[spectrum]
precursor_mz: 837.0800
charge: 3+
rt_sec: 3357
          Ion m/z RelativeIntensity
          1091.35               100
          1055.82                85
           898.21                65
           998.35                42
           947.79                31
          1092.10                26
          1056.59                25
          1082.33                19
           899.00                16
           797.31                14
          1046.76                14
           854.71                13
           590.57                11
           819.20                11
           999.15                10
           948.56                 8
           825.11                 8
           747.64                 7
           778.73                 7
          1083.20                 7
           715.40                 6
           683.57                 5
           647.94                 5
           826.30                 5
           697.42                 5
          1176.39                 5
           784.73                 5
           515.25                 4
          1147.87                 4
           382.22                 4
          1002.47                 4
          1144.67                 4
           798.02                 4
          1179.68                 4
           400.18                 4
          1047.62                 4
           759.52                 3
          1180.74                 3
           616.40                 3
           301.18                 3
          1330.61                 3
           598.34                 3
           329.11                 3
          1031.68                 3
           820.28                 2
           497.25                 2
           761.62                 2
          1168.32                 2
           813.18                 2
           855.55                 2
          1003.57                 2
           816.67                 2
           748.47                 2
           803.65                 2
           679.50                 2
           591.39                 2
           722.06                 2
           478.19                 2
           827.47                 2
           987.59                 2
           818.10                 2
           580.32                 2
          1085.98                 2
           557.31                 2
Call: TGGLADTVSDVQADPQKGSGFVFGR
Chance of being right: 99%
Modified residues: none; Theoretical neutral mass: 2508.2245 Da; Precursor error: -2.5 ppm; Intensity explained: 63%; Bond coverage: 9 of 24; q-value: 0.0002; Precursor neutral mass: 2508.218 Da; Residues the ladder does not order: T1-L4, D10-A13, P15-F21, V22-R25
Ions assigned: y21++ 1091.35 | y20++ 1055.82 | y17++ 898.21 | y19++ or b11-H2O+ 998.35 | y18++ 947.79 | y15++ or y24-H2O+++ 797.31 | y20-H2O++ or y20-NH3++ 1046.76 | y16++ 854.71 | y11++ 590.57 | b8+ 715.40 | y12++ 647.94 | b6+ 515.25 | y11+ 1179.68 | b5+ 400.18 | y11+ isotope 1180.74 | b7+ 616.40 | b14+ 1330.61 | b4+ 329.11 | y4+ 478.19

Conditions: Sample conditions: run type: fraction series; organism: Methanosaeta and Candidatus Velamenicoccus archaeovorus (enrichment culture); material: cells; medium: methanogenic medium with limonene as carbon source; extract: 10 000 S pellet (10kS cells); fraction: gel slice 01. The digesting enzyme was trypsin. Mass spectrometer: LTQ Orbitrap Velos. Fragmentation method: CID. Fragment m/z values are accurate only to about 0.5.